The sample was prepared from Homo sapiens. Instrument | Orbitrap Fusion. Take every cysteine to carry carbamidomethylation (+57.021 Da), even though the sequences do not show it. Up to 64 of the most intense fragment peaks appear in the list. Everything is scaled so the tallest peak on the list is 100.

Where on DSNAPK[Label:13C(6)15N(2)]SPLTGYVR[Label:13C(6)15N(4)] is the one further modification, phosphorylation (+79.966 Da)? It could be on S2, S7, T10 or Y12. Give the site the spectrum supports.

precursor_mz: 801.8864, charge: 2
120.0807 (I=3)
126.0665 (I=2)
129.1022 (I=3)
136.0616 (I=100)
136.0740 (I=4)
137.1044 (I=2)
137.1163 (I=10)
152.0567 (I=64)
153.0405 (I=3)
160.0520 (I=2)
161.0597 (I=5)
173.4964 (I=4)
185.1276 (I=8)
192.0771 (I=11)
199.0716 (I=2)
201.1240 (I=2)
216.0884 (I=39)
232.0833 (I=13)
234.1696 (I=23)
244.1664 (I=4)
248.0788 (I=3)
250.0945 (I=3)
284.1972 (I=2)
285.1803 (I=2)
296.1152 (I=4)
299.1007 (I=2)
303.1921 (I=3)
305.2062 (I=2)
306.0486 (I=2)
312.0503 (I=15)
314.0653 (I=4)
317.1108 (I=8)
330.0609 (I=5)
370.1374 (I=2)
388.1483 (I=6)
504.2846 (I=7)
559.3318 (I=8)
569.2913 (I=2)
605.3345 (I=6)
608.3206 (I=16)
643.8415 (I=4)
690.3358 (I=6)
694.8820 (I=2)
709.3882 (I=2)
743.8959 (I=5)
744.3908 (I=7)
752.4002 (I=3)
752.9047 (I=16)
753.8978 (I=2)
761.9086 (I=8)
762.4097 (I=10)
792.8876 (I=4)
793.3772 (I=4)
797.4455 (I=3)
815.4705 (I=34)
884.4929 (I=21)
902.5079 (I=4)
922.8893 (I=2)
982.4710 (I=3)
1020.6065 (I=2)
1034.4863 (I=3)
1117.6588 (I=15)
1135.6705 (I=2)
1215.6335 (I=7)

y5 at 605.3345 and y7 at 815.4705 will fit S7 but will not fit T10. Checked against b3 at 317.1108, y10++ at 608.3206 and y10 at 1215.6335: S7 fits, no fit for S2. It is S7, and not Y12, that fits y4 at 504.2846, y5 at 605.3345 and y7 at 815.4705. Result: site S7, DSNAPK[Label:13C(6)15N(2)]S[Phospho]PLTGYVR[Label:13C(6)15N(4)].

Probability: 99%
Matched peaks: immonium Y 136.0740 | y1 185.1276 | y2 284.1972 | b3-H2O 299.1007 | internal-APK[Label:13C(6)15N(2)] 305.2062 | b3 317.1108 | b4-H2O 370.1374 | b4 388.1483 | y4 504.2846 | y10-H3PO4++ 559.3318 | y5 605.3345 | y10++ 608.3206 | y11++ 643.8415 | b7-H3PO4 690.3358 | precursor-H3PO4++ 752.9047 | precursor-H2O++ 792.8876 | precursor-NH3++ 793.3772 | y7 815.4705 | y8-H3PO4 884.4929 | y8 982.4710 | y9-H3PO4 1020.6065 | y10-H3PO4 1117.6588 | y10 1215.6335